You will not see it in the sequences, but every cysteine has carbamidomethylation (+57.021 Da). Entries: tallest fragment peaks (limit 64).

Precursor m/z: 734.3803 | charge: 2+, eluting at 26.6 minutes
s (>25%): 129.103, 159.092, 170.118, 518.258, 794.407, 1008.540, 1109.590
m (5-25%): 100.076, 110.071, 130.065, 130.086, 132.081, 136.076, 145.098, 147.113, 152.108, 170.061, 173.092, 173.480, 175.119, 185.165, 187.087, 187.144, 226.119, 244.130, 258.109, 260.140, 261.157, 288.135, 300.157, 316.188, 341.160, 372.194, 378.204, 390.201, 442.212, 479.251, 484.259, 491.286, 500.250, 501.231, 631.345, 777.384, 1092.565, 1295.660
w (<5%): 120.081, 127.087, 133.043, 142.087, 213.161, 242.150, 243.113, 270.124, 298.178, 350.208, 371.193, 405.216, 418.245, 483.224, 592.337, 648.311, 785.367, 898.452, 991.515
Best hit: ATWTK(hib)YIQENK 90%
Calculated monoisotopic mass: 1466.7405 Da
Bonds covered: 9 of 10
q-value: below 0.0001
Source protein: Dual specificity calcium/calmodulin-dependent 3',5'-cyclic nucleotide phosphodiesterase 1B (Pde1b, Q01065)
Measured neutral mass: 1466.746 Da
Order not shown by the fragments: A1-T2
Fragment matches:
147.113  y1
261.157  y2
390.201  y3
518.258  y4
631.345  y5
794.407  y6
1008.540  y7
1109.590  y8
1295.660  y9
173.092  b2
129.103  y1-H2O
130.086  y1-NH3
244.130  y2-NH3
500.250  y4-H2O
501.231  y4-NH3
777.384  y6-NH3
991.515  y7-NH3
1092.565  y8-NH3
341.160  b3-H2O
442.212  b4-H2O
145.098  a2
242.150  int IQ
258.109  int QE
260.140  int TW-CO
270.124  int TW-H2O
288.135  int TW
298.178  int TK(hib)-H2O
316.188  int TK(hib)
350.208  int K(hib)Y-CO
371.193  int IQE
378.204  int K(hib)Y
405.216  int YIQ
479.251  int TK(hib)Y
491.286  int K(hib)YI
592.337  int TK(hib)YI
136.076  Imm-Y
159.092  Imm-W

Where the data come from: Sample species: Mus musculus. Proteolysis was carried out with trypsin. Precursors were fragmented using HCD; instrument: Q Exactive Plus.